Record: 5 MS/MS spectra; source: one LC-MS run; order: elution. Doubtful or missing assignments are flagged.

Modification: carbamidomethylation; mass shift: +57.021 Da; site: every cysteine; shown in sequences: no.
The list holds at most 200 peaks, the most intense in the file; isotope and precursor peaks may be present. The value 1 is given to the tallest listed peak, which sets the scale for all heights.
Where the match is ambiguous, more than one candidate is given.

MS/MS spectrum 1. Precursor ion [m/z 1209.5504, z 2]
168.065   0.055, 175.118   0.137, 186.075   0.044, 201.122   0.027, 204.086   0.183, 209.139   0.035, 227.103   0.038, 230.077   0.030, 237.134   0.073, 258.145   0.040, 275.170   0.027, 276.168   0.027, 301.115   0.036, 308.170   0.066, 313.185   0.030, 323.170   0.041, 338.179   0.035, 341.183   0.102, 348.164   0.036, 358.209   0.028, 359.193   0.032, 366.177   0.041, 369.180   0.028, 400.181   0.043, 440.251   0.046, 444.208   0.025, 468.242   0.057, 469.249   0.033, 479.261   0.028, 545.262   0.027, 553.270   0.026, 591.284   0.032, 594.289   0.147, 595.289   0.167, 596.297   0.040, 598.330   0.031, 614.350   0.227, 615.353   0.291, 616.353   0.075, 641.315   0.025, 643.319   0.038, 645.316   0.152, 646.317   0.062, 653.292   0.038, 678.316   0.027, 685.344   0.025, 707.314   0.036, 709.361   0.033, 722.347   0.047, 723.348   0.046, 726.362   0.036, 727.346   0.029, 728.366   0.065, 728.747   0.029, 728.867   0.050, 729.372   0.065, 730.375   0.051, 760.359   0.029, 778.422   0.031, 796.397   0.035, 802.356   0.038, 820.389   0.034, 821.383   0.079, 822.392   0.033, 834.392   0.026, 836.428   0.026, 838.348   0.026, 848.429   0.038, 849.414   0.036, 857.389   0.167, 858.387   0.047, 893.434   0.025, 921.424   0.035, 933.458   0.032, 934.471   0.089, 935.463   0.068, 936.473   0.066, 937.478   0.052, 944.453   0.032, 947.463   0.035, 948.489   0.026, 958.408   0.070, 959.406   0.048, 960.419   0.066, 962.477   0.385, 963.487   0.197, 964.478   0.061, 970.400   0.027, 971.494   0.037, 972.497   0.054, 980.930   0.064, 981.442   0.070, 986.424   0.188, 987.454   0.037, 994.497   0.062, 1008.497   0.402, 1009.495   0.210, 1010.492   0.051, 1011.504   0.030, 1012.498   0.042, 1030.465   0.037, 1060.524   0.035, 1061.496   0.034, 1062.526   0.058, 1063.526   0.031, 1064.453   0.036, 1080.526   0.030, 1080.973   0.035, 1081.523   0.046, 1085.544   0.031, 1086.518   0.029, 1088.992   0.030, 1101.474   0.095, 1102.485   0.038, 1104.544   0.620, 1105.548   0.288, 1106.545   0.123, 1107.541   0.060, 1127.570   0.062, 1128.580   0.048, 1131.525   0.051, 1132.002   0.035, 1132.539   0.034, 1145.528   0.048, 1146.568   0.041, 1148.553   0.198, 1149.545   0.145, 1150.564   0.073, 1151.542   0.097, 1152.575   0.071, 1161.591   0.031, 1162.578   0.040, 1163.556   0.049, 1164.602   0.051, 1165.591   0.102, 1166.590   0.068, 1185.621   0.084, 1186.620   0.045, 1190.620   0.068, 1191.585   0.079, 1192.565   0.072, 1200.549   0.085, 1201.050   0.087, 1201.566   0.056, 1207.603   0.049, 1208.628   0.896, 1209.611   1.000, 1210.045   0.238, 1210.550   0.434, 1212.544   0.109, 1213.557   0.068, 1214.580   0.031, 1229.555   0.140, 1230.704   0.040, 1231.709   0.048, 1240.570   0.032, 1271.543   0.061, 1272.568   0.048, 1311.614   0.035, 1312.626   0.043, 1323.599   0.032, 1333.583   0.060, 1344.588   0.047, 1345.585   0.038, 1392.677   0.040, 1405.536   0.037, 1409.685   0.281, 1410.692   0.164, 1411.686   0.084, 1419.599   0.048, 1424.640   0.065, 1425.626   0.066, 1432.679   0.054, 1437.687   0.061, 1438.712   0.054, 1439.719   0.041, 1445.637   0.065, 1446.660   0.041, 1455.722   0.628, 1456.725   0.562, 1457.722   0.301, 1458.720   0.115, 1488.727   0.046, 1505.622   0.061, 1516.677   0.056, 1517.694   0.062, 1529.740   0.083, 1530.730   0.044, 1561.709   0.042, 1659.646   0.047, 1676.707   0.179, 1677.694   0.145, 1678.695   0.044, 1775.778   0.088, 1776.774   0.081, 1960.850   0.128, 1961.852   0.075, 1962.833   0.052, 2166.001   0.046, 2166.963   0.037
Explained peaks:
175.118  y1
258.145  b3
276.168  y2
341.183  b4-18
359.193  b4
440.251  b5-18
645.316  y5
646.317  y5 iso1
821.383  b16-17(2+)
857.389  y7
858.387  y7 iso1
980.930  y17(2+)
986.424  y8
1030.465  y18(2+)
1080.973  y19(2+)
1101.474  y9
1102.485  y9 iso1
1131.525  y20(2+)
1200.549  p-18(2+)
1201.050  p-18(2+) iso1
1212.544  y10-17
1213.557  y10-17 iso1
1229.555  y10
1344.588  y11
1345.585  y11 iso1
1432.679  b14
1445.637  y12
1516.677  y13
1561.709  b15
1676.707  y14
1775.778  y15
1776.774  y15 iso1
1960.850  y17
1961.852  y17 iso1
Top candidate: VGTTVGQVCATDKDEPDTMHTR (near certain, 99%)
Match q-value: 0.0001
Species: Homo sapiens
Residues whose order the peaks leave open: V1-G2, G6-Q7, P16-D17, T18-H20

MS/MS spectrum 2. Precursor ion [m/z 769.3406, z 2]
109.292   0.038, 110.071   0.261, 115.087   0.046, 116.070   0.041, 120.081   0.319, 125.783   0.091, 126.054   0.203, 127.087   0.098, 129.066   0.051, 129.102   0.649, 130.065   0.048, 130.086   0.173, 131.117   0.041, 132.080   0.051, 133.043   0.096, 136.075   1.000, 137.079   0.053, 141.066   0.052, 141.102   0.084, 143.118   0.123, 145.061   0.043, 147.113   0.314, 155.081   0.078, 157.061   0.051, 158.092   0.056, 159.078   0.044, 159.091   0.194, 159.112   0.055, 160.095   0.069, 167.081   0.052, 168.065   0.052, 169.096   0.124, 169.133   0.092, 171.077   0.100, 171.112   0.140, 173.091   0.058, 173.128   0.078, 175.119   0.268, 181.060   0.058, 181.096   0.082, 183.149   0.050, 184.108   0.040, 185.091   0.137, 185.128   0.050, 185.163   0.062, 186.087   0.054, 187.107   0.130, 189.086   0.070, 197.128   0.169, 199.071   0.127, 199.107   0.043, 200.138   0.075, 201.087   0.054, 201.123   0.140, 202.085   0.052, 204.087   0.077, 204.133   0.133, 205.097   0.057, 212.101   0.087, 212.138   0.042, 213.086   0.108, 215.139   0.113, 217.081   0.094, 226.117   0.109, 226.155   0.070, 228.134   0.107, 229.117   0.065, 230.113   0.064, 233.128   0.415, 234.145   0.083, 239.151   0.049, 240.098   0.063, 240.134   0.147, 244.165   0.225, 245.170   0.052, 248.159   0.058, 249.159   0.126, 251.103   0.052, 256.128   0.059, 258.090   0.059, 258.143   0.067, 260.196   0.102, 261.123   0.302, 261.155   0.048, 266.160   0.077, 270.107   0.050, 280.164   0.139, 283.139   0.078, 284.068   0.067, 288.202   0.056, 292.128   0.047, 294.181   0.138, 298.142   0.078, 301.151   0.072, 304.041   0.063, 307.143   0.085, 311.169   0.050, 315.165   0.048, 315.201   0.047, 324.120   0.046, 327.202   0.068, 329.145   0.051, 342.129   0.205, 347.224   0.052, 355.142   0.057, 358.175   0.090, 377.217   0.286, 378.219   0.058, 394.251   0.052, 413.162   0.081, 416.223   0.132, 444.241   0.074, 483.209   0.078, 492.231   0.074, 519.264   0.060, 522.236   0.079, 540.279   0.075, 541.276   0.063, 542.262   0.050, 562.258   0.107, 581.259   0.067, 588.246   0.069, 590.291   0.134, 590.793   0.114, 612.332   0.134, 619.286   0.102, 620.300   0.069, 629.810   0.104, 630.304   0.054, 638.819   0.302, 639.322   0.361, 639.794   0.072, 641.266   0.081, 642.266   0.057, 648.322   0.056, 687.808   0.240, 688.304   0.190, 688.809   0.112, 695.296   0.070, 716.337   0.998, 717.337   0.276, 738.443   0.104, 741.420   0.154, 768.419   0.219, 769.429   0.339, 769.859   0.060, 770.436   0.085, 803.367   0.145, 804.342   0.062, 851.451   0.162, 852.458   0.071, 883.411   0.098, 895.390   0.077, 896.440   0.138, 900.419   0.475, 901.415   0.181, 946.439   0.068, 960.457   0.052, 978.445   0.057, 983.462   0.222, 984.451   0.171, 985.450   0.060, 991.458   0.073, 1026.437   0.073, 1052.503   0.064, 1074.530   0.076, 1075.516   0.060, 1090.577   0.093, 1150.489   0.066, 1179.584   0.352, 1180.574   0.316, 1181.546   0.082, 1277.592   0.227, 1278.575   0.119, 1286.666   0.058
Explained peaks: no assignments
Top candidate: no peptide assigned

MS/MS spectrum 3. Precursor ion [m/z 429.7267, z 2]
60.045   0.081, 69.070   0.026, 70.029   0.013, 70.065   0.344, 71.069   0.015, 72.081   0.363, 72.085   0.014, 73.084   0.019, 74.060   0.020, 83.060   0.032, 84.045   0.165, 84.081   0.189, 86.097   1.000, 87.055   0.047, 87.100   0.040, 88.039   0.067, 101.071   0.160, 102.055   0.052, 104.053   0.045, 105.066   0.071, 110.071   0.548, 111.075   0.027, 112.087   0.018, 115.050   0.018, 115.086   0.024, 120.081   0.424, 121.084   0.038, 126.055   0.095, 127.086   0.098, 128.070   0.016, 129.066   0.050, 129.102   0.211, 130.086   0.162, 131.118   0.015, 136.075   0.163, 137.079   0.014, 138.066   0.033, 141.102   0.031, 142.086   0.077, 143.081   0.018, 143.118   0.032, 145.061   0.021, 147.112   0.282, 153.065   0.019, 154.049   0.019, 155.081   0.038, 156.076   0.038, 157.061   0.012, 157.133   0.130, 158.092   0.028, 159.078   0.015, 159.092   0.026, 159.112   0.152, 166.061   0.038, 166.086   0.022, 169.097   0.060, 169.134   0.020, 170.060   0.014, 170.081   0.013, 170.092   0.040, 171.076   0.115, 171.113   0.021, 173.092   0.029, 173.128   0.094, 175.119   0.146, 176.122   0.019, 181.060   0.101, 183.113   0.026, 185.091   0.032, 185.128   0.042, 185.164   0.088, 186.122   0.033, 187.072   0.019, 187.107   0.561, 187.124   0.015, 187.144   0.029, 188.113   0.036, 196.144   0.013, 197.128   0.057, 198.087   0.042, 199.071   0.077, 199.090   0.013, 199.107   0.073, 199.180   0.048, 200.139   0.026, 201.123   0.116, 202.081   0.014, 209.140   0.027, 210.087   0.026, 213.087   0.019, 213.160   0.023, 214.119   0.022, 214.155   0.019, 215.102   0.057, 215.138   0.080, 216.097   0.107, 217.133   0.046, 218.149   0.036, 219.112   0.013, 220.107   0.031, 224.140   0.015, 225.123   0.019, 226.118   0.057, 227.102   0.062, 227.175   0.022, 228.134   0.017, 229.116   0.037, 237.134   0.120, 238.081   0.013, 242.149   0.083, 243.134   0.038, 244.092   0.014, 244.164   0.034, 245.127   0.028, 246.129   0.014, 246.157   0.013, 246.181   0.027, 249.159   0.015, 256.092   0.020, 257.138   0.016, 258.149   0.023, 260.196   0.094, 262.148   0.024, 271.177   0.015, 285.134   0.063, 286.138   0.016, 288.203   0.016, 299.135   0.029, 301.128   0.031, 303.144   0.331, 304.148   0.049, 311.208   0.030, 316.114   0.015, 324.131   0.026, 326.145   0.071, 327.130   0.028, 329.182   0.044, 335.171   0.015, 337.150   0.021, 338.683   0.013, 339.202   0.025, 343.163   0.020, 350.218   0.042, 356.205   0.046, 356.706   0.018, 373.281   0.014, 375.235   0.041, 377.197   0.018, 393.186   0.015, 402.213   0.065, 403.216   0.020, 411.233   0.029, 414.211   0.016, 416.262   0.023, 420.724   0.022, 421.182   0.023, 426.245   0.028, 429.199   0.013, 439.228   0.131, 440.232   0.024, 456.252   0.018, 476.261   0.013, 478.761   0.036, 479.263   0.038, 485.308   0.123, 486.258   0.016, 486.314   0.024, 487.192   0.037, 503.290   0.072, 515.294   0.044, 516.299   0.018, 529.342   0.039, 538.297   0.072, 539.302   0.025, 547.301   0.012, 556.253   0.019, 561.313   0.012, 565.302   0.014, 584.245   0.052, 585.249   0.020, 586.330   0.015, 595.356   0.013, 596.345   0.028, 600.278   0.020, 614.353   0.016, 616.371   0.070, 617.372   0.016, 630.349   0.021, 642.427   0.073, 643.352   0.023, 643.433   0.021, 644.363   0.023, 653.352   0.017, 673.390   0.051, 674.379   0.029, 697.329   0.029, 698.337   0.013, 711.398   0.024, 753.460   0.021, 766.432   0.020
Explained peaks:
60.045  a1
70.065  imm(P)
71.069  imm(P) iso1
84.045  imm(Q-17)
84.081  imm(K-17)
88.039  imm(D)
101.071  imm(Q)
112.087  imm(R-17)
129.102  y1-18
130.086  y1-17
147.112  y1
198.087  b2-18
199.071  b2-17
199.090  b2-18 iso1
216.097  b2
244.164  y2
258.149  y4(2+)
299.135  b5-18(2+)
326.145  b3-18
327.130  b3-17
377.197  y6-18(2+)
420.724  p-18(2+)
515.294  y4
516.299  y4 iso1
643.352  y5
Top candidate: SQQRDPK (toss-up, 40%)

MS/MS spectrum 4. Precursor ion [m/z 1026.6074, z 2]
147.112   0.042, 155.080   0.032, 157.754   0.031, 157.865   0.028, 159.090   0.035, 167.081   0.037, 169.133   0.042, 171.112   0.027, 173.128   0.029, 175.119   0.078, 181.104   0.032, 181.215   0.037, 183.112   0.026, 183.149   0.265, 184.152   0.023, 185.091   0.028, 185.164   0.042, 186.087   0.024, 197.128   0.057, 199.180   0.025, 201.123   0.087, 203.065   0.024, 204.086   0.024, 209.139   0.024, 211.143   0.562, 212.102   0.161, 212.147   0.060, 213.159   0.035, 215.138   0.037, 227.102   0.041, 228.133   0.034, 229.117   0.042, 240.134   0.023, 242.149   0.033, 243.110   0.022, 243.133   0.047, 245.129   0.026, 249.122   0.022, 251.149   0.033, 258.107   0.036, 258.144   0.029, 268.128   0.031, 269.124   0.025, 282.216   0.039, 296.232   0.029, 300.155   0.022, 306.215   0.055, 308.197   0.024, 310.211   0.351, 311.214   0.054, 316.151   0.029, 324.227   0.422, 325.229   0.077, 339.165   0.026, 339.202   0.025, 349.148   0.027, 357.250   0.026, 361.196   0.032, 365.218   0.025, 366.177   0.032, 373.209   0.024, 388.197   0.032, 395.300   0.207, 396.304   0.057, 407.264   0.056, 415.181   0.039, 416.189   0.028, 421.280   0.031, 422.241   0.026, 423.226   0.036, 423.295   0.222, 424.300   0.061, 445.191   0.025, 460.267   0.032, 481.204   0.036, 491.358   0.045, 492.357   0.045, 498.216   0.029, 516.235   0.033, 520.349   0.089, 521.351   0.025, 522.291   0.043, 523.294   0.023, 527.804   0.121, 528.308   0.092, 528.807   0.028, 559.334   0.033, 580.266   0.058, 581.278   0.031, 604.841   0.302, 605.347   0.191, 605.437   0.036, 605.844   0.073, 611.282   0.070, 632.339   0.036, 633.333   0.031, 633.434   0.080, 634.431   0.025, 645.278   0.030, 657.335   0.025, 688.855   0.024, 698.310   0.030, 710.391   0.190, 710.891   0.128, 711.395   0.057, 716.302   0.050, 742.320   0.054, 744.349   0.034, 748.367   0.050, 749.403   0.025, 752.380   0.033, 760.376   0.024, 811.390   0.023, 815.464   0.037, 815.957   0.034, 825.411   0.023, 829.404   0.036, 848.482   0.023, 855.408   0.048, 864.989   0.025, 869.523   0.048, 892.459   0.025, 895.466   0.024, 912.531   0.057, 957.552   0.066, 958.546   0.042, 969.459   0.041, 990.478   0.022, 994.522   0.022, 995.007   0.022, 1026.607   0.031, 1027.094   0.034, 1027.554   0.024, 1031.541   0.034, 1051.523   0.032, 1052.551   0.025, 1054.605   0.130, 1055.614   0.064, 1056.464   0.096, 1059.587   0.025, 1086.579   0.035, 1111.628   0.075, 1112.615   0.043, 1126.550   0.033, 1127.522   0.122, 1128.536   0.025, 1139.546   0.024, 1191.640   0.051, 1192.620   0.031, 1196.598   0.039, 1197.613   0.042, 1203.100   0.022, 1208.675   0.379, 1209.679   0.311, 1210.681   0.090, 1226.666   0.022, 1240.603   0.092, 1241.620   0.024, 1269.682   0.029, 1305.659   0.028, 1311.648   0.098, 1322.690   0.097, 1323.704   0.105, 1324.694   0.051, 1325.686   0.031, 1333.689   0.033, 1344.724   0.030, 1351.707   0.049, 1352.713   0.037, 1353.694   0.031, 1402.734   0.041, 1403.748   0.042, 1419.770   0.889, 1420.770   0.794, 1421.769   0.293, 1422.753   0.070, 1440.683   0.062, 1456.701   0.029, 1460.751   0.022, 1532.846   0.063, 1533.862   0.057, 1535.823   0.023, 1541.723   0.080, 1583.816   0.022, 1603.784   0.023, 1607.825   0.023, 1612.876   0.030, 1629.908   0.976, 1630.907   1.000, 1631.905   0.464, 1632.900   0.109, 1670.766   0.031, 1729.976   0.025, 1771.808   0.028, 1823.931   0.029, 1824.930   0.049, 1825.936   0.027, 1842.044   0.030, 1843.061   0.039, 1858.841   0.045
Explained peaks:
155.080  internal PG
159.090  imm(W)
169.133  internal VP-28
173.128  internal SL-28
175.119  y1
183.112  internal SL-18
183.149  a2
184.152  a2 iso1
185.164  internal LV-28
197.128  internal VP
201.123  internal SL
211.143  b2
212.102  internal PN
212.147  b2 iso1
213.159  internal LV
269.124  internal NPG
296.232  a3
306.215  b3-18
308.197  internal PIP
310.211  internal PLV
311.214  internal PLV iso1
324.227  b3
325.229  b3 iso1
361.196  y2
366.177  internal PNPG
395.300  a4
396.304  a4 iso1
407.264  internal PLVP
422.241  internal PIPN
423.295  b4
424.300  b4 iso1
460.267  y3
492.357  a5
520.349  b5
521.351  b5 iso1
527.804  y9(2+)
528.308  y9(2+) iso1
528.807  y9(2+) iso2
559.334  y4
604.841  y11(2+)
605.347  y11(2+) iso1
605.437  a6
605.844  y11(2+) iso2
633.434  b6
710.391  y13(2+)
710.891  y13(2+) iso1
711.395  y13(2+) iso2
815.464  y15(2+)
864.989  y16(2+)
912.531  y17-18(2+)
957.552  y8
1026.607  p(2+)
1054.605  y9
1055.614  y9 iso1
1111.628  y10
1191.640  y11-17
1208.675  y11
1209.679  y11 iso1
1210.681  y11 iso2
1402.734  y13-17
1403.748  y13-17 iso1
1419.770  y13
1420.770  y13 iso1
1421.769  y13 iso2
1532.846  y14
1533.862  y14 iso1
1612.876  y15-17
1629.908  y15
1630.907  y15 iso1
1631.905  y15 iso2
1632.900  y15 iso3
1842.044  y17
1843.061  y17 iso1
Top candidate: LPLVPIPNPGPPTSLVVWR (near certain, 99%)
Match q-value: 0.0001
Species: Homo sapiens
Residues whose order the peaks leave open: L1-P2, P7-N8, P12-L15

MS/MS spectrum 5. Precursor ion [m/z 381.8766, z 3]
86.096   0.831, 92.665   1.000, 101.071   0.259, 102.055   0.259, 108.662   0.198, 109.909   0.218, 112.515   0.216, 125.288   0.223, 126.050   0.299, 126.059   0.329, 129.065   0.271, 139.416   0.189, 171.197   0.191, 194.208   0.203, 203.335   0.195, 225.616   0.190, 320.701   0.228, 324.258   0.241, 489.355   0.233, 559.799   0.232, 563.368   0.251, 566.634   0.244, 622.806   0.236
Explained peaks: no assignments
Top candidate: no reliable match

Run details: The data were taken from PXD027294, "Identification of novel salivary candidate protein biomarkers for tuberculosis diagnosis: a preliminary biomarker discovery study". Sampled organism(s): Homo sapiens. Salivary proteins methanol/chloroform precipitated, FASP trypsin digestion, C18 desalting; nanoLC C18 (60 min 6-40% acetonitrile gradient) on Q Exactive Orbitrap, top-10 data-dependent acquisition, positive mode. The sample: material: saliva. Protease: trypsin. Measured on Q Exactive (HCD).